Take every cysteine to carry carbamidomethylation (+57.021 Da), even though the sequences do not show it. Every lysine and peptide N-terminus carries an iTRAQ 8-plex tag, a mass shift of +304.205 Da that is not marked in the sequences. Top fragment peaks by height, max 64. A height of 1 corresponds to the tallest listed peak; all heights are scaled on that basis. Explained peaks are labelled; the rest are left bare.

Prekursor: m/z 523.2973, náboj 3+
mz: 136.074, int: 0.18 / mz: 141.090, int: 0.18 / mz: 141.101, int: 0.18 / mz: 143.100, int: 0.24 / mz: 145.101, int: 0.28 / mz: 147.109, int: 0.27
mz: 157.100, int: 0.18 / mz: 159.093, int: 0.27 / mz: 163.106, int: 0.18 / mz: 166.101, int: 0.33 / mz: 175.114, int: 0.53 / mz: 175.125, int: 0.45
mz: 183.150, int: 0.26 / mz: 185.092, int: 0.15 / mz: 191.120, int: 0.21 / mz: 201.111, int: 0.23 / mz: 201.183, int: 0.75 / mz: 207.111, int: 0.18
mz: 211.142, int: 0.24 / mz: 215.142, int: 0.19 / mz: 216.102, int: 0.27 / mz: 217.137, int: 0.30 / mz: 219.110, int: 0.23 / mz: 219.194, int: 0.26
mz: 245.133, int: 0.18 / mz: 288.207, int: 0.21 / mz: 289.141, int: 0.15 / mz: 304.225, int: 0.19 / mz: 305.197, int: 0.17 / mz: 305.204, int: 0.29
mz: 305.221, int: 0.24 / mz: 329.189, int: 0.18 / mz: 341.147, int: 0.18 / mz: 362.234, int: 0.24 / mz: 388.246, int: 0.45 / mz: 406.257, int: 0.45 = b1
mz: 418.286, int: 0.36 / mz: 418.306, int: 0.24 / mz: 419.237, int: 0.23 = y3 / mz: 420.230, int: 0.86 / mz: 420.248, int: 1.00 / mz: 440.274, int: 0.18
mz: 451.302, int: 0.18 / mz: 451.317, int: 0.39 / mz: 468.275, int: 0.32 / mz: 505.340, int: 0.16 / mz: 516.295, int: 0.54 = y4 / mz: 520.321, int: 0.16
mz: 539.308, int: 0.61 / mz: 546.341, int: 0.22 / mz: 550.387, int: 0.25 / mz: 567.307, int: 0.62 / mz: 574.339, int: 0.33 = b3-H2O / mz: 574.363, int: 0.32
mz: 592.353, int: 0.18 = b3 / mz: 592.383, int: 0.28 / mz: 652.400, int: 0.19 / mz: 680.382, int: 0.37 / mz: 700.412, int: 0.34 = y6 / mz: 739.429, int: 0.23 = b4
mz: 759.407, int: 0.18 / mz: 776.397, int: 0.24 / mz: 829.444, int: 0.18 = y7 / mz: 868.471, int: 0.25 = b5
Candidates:
1. TVSFEALPIMR	0.90
Molecular formula: C64[13C]7H118N17[15N]O19S
Matched intensity: 14%
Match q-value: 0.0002
Neutral mass: 1566.870 Da
Order not fixed by the main ion series: V2-S3, A6-L7, I9-R11

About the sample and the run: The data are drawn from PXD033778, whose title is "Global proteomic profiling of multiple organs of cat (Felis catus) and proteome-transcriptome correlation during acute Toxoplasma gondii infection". Material from Felis catus was analysed. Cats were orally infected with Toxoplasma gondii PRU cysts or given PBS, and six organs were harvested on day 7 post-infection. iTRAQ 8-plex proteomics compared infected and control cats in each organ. Experimental condition: time: 7 days post-infection. Proteolysis was carried out with trypsin. MS instrument: TripleTOF 5600.